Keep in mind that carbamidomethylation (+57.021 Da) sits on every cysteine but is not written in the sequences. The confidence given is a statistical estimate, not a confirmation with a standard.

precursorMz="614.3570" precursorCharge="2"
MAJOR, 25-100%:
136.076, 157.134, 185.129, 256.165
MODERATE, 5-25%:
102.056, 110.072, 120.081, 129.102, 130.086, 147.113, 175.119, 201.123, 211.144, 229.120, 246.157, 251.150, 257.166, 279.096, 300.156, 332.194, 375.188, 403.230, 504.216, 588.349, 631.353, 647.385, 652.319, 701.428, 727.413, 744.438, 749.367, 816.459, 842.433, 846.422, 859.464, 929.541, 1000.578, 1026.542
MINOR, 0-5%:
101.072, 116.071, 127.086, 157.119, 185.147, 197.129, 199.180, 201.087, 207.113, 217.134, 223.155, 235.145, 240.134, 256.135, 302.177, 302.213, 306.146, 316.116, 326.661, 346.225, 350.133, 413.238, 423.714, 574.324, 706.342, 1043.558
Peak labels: 147.113: y1 | 332.194: y3 | 403.230: y4 | 631.353: y6 | 744.438: y7 | 859.464: y8 | 185.129: b2 | 256.165: b3 | 129.102: y1-H2O | 130.086: y1-NH3 | 727.413: y7-NH3 | 842.433: y8-NH3 | 157.134: a2 | 201.123: internal-LD-CO | 229.120: internal-LD | 300.156: internal-ALD | 413.238: internal-IALD | 101.072: Q immonium
Possible identities:
#1 AIALDLGK[+43.0058]AGQK (probable)
Formula: C53H94N16O17
Precursor mass error: +0.9 ppm
Backbone bonds with an ion: 8 of 11
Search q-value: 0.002
Neutral mass: 1226.699 Da
Stretches of unproven order: A1-I2, G7-K8, G10-Q11

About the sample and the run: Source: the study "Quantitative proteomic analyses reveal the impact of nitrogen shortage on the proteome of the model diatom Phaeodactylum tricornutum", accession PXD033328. Sampled organism(s): Phaeodactylum tricornutum. Sample details: strain: Pt1 CCMP2561; material: cells; time: 7 days. Protease: trypsin. Mass spectrometer: Q Exactive HF. Fragmentation method: HCD.